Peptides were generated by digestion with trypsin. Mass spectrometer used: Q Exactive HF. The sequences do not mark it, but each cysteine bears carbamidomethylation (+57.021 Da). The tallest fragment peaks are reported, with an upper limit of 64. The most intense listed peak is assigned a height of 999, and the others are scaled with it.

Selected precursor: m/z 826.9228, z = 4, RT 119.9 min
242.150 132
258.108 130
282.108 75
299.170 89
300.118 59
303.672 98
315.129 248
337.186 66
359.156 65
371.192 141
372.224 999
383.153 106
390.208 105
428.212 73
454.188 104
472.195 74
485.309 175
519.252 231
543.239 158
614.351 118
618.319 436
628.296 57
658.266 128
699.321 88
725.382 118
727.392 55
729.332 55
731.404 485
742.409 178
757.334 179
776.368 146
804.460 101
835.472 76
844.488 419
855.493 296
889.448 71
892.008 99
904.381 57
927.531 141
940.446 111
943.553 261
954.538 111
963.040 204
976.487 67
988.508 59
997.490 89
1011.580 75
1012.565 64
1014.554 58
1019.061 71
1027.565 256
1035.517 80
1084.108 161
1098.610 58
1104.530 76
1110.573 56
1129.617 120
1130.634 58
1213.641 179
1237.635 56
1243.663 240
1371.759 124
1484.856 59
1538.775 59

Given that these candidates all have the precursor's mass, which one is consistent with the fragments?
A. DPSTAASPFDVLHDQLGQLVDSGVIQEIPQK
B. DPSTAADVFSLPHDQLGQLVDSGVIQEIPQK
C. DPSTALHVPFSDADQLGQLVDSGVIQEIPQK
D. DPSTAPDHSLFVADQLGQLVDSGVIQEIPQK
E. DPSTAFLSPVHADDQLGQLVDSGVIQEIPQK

(B)
Matched ions (b and y): 12 for A, 14 for B, 11 for C, 11 for D and 12 for E.

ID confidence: high
Peak labels: 372.224 y3, 485.309 y4, 614.351 y5, 742.409 y6, 855.493 y7, 1011.580 y9, 1098.610 y10, 1213.641 y11, 300.118 b3, 543.239 b6, 658.266 b7, 757.334 b8, 1104.530 b11, 940.446 b18^2+, 725.382 y6-NH3, 282.108 b3-H2O, 383.153 b4-H2O, 454.188 b5-H2O, 258.108 int(AAD), 299.170 int(QLG), 359.156 int(TAAD), 371.192 int(IQE)
Another precursor seems to contribute: GEQLEAAINALKNGEVLLVENTR, 3+, precursor 827.78. Ions: 315.129 b3, 390.208 y3, 428.212 b4, 519.252 y4, 618.319 y5, 628.296 b6, 731.404 y6, 844.488 y7, 943.553 y8, 997.490 b10, 1110.573 b11, 1129.617 y10, 1243.663 y11, 1371.759 y12, 1538.775 b15